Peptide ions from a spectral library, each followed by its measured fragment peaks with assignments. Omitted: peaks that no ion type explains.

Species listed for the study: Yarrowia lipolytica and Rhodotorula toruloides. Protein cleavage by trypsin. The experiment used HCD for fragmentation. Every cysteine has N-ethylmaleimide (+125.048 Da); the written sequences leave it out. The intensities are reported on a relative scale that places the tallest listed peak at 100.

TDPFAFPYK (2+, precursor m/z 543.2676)
120.0796/3 [Imm-F]
129.1011/2 [y1-18]
130.0851/1 [y1-17]
136.0746/1 [Imm-Y]
147.1115/4 [y1]
189.0857/10 [a2]
217.0805/12 [b2]
217.1323/8 [int(PF-28)]
245.1270/5 [int(PF)]
310.1742/1 [y2]
316.1642/3 [int(PFA)]
407.2273/12 [y3]
435.2300/100 [y7(2+)]
463.2334/3 [int(PFAF)]
492.7445/2 [y8(2+)]
554.2964/5 [y4]
560.2852/1 [int(PFAFP)]
625.3328/16 [y5]
723.3480/2 [int(PFAFPY)]
772.4006/16 [y6]
869.4529/35 [y7]
Confidence: firm

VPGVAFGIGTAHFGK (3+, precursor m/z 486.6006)
110.0702/4 [Imm-H]
120.0796/8 [Imm-F]
129.1010/7 [y1-18]
147.1115/2 [y1]
155.0802/11 [int(PG)]
157.0959/3 [int(GV)]
169.1322/10 [a2]
197.1271/6 [b2]
204.1329/7 [y2]
226.1535/3 [a3]
228.1328/7 [int(GVA)]
244.6331/3 [y4(2+)]
254.1484/17 [b3]
276.1328/3 [int(AFG)]
280.1517/3 [y5(2+)]
285.1334/2 [int(HF)]
325.1853/14 [int(PGVA)]
325.2237/4 [a4]
330.6754/6 [y6(2+)]
350.1829/5 [y7-18(2+)]
351.2011/12 [y3]
353.2164/3 [b4]
359.1858/23 [y7(2+)]
367.1708/4 [int(GTAH)]
375.2013/3 [int(GVAF)]
415.7281/5 [y8(2+)]
424.2542/5 [b5]
453.5772/100 [y14(3+)]
472.2537/7 [int(PGVAF)]
480.5959/2 [p-18(3+)]
488.2607/13 [y4]
517.7728/12 [y10(2+)]
529.2753/33 [int(PGVAFG)]
553.2914/14 [y11(2+)]
559.2969/15 [y5]
600.3473/5 [a7]
602.8257/5 [y12(2+)]
622.3292/4 [y13-18(2+)]
628.3438/23 [b7]
631.3364/20 [y13(2+)]
660.3449/14 [y6]
670.8572/5 [y14-18(2+)]
679.8629/36 [y14(2+)]
699.3591/13 [y7-18]
717.3656/82 [y7]
830.4496/7 [y8]
869.4603/4 [y9-18]
887.4708/27 [y9]
1034.5386/12 [y10]
1105.5746/9 [y11]
Confidence: firm